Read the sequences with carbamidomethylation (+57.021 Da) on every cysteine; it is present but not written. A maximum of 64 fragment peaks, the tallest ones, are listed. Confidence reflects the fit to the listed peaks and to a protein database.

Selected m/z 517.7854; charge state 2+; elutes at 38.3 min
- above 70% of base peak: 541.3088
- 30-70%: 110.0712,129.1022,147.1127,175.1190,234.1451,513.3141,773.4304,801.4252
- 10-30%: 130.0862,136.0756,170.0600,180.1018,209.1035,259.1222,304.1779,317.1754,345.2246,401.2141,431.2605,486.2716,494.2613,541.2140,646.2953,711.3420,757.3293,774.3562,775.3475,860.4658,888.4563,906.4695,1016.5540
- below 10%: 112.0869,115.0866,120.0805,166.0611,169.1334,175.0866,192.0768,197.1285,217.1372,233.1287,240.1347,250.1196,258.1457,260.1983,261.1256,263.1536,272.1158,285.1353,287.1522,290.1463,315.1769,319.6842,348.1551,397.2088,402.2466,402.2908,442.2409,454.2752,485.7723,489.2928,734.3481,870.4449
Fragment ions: {"112.0869": "Imm-R-NH3", "129.1022": "y1-H2O", "130.0862": "y1-NH3", "136.0756": "Imm-Y", "147.1127": "y1", "234.1451": "y2", "319.6842": "b6 2+", "348.1551": "int. PYS", "397.2088": "y3", "401.2141": "b7 2+", "442.2409": "b4", "494.2613": "y4", "513.3141": "a5", "541.3088": "b5", "773.4304": "a7", "801.4252": "b7", "860.4658": "a8", "870.4449": "b8-H2O", "888.4563": "b8"}
Proposed sequence: RVEGVPYSK (confidence 0.98)
Calculated monoisotopic mass: 1033.5556 Da
Mass error: +0.6 ppm
Observed mass: 1033.556 Da
Residues whose order the peaks leave open: R1-G4

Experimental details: The digesting enzyme was trypsin. The measurements were made on Orbitrap Exploris 480.